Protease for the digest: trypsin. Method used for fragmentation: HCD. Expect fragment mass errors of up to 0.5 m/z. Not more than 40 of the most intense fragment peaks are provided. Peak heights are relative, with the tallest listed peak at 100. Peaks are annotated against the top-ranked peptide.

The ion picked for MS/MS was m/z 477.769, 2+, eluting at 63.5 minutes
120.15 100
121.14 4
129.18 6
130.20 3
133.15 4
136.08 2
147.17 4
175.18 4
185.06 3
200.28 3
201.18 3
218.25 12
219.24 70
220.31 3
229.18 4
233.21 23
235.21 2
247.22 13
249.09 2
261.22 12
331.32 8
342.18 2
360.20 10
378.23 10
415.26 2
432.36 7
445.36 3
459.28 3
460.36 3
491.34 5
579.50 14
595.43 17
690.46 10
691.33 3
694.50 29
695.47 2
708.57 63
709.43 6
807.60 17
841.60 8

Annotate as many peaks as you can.
147.17 y(1), 218.25 y(2), 595.43 y(5), 694.50 y(6), 841.60 y(7), 261.22 b(2), 360.20 b(3), 129.18 y(1)-H2O, 200.28 y(2)-H2O, 201.18 y(2)-NH3, 233.21 a(2), 120.15 imm(F), 136.08 imm(Y), 695.47 y(6) M+1

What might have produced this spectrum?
{"LFVDVYAK": "98%"}

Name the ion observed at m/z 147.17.
m/z: 147.17 | Ion: y(1) | Description: the last residue (K), charge 1+